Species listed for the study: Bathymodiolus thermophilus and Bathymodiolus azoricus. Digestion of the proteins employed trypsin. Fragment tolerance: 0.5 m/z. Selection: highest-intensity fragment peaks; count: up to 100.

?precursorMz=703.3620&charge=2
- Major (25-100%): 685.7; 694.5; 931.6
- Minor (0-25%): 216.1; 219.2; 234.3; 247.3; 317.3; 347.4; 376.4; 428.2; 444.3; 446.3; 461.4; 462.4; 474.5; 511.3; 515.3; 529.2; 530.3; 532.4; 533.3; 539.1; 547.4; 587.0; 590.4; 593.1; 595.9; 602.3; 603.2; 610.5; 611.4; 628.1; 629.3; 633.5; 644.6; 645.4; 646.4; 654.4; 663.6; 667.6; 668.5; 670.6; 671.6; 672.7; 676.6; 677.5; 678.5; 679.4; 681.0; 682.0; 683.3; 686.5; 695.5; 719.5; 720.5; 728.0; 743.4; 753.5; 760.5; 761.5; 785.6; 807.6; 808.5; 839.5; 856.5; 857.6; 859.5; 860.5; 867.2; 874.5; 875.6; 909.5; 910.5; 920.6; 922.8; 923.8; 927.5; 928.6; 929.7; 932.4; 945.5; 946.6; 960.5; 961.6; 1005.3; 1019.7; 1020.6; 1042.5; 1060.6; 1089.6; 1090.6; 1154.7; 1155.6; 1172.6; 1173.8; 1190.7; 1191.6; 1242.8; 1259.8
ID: TNTETVDLANISK
ID confidence: 0.99
Mods: none
Elemental formula: C58H100N16O24
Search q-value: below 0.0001
Order taken from the database: T1-N2, N10-I11, S12-K13
Peak assignments: 694.5 = prec-H2O++, 760.5 = y7+, 960.5 = y9+, 859.5 = y8+, 1190.7 = y11+, 461.4 = y4+, 587.0 = y11-H2O++, 532.4 = y5+, 1172.6 = b11+, 1089.6 = y10+, 761.5 = y7+ isotope, 645.4 = y6+, 1191.6 = y11+ isotope, 961.6 = y9+ isotope, 1173.8 = b11+ isotope, 928.6 = b9-NH3+, 945.5 = b9+, 856.5 = b8-H2O+, 927.5 = b9-H2O+, 646.4 = b6+, 446.3 = b4+, 860.5 = y8+ isotope, 216.1 = b2+, 874.5 = b8+, 529.2 = b5-H2O+, 1155.6 = b11-NH3+, 595.9 = y11++, 946.6 = b9+ isotope, 428.2 = b4-H2O+, 234.3 = y2+, 1090.6 = y10+ isotope, 547.4 = b5+, 317.3 = b3+, 857.6 = b8-H2O+ isotope, 875.6 = b8+ isotope, 533.3 = y5+ isotope, 462.4 = y4+ isotope, 929.7 = b9-NH3+ isotope